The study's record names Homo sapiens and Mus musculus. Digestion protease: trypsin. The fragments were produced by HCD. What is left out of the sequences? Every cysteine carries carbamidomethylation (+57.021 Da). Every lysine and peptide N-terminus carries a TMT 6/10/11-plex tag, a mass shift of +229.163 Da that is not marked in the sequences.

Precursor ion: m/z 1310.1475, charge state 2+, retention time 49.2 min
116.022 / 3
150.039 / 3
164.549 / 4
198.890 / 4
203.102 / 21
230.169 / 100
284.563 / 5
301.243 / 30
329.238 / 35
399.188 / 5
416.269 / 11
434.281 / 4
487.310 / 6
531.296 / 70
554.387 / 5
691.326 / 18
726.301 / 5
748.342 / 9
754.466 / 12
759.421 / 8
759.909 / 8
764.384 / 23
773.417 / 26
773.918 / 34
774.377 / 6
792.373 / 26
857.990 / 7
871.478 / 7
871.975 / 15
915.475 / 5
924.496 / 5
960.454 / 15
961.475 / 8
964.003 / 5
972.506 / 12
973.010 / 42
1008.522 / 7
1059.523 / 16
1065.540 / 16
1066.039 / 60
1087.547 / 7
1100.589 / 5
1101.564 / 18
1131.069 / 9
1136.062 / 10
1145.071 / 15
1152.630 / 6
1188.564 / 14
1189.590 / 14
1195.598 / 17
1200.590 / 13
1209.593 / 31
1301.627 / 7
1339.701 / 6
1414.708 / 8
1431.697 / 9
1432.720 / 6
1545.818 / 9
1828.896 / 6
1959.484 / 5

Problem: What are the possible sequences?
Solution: VSDCTPAVEKPVSDADASEPS (confidence 0.99)

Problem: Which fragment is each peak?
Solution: y2 = 203.102, tag ion = 230.169, a1 = 301.243, b1 = 329.238, PVSD internal = 399.188, b2 = 416.269, b3 = 531.296, KPV internal = 554.387, b4 = 691.326, PAVEK internal = 754.466, b10(2+) = 773.417, b10(2+) M+1 = 773.918, b5 = 792.373, b12(2+) = 871.478, b12(2+) M+1 = 871.975, b7 = 960.454, b14-NH3(2+) = 964.003, b14(2+) = 972.506, b8 = 1059.523, b16(2+) = 1065.540, b18-NH3(2+) = 1136.062, b9 = 1188.564, b19-NH3(2+) = 1200.590, p-NH3(2+) = 1301.627, y12 = 1431.697, b10 = 1545.818

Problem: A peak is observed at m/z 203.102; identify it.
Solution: Peak m/z 203.102 -> y2: the last 2 residues (PS), charge 1+.

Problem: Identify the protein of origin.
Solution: Golgi reassembly-stacking protein 2 (Gorasp2, Q99JX3, Mus musculus), residues 431 to 451.

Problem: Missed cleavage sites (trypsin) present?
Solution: No missed cleavages.

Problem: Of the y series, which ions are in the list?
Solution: y2 and y12.